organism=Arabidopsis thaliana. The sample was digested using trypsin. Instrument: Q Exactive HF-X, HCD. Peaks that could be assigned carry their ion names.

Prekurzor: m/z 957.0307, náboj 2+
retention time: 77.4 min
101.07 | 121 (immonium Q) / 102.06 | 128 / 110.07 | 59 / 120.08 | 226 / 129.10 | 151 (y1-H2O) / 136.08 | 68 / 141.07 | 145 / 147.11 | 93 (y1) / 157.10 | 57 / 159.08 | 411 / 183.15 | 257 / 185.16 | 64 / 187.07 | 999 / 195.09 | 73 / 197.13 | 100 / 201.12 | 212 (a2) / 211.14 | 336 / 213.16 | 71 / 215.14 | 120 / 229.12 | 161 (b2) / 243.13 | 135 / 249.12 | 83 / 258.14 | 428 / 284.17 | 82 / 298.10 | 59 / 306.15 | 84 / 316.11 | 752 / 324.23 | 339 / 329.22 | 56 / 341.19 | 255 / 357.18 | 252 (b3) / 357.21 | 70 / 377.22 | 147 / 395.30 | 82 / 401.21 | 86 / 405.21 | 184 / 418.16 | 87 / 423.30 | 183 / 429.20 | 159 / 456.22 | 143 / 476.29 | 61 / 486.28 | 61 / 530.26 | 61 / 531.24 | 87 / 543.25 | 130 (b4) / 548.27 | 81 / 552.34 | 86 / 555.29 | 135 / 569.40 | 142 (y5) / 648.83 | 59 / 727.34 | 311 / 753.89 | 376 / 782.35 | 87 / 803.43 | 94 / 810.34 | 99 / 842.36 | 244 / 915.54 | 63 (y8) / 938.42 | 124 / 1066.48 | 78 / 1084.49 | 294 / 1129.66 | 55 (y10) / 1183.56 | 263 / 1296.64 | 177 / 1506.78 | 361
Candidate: DIQWLQTITNMPILVK - highly likely
Monoisotopic mass: 1912.0492 Da
Precursor error: -1.2 ppm
Intensity explained: 12%
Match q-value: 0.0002
Observed mass: 1912.047 Da
Order not fixed by the main ion series: D1-I2, L5-Q6, T7-I8, T9-M11, P12-V15